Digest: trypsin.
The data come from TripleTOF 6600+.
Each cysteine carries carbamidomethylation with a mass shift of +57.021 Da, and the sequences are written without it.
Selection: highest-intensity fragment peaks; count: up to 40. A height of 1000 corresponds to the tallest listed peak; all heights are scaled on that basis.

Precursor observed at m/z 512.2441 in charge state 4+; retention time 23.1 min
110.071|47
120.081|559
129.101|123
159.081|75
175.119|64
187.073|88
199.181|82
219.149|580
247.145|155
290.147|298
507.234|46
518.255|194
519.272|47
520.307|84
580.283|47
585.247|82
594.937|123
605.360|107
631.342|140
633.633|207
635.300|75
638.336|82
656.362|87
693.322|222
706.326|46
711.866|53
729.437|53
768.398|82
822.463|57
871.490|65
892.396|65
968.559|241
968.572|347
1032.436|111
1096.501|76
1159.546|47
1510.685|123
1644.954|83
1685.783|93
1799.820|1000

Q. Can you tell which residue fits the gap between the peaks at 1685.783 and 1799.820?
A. The spacing comes out at 114.037. That corresponds to asparagine (N), residue mass 114.043.

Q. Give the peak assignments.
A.
mz,ion
175.119,y1
290.147,y2
518.255,y4
631.342,y5
768.398,y6
1159.546,y9
580.283,y9^2
693.322,y11^2
1685.783,y14
1799.820,y15
633.633,y16^3
247.145,b2
1510.685,b13-H2O
219.149,a2
110.071,H immonium
120.081,F immonium

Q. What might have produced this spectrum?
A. FVNGDKPEDFEHLIDDR
Reliability: 99%

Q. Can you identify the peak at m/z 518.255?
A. m/z 518.255 is labelled y4, which refers to the last 4 residues (IDDR), charge 1+.

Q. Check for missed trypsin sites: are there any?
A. No site was missed.

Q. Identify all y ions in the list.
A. y1, y2, y4, y5, y6, y9, y11, y14, y15 and y16.